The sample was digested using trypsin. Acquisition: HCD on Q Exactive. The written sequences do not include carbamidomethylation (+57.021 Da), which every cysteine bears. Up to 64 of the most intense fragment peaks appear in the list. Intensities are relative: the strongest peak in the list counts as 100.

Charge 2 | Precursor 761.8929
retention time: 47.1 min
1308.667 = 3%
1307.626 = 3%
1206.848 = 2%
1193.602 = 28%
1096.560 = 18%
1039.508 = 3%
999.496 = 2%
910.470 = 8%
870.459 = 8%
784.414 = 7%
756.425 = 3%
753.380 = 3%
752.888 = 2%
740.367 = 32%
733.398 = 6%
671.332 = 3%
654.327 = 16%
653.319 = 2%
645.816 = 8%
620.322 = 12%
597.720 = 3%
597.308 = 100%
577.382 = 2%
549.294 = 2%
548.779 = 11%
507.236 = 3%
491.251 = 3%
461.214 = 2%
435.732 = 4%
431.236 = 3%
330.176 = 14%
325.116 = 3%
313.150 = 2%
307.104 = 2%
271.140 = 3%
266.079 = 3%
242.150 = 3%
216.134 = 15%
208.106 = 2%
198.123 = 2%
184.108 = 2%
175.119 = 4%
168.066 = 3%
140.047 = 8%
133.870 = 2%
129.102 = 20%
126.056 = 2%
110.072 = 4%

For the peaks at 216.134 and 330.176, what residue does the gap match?
The gap equals 114.042 and corresponds to asparagine (N), which has a residue mass of 114.043.

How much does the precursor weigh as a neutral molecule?
1521.771 Da = 2 × (m/z − 1.00728).

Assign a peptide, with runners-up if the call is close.
SKNPPEHLIATCR
Est. probability: 99%

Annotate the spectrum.
  597.308 y10^2+
  1193.602 y10
  1096.560 y9
  654.327 y11^2+
  216.134 b2
  330.176 b3
  620.322 y5
  548.779 y9^2+
  870.459 y7
  645.816 y11-NH3^2+
  733.398 y6
  110.072 imm. H
  175.119 y1
  435.732 y7^2+
  491.251 y8-H2O^2+
  507.236 y4
  753.380 precursor-NH3^2+
  313.150 b3-NH3
  461.214 internal-PPEH
  999.496 y8
  653.319 b6
  752.888 precursor-H2O^2+
  198.123 b2-H2O

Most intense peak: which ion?
Identity of m/z 597.308: y10^2+ - the last 10 residues (PPEHLIATCR), charge 2+.

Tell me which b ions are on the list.
b2, b3 and b6.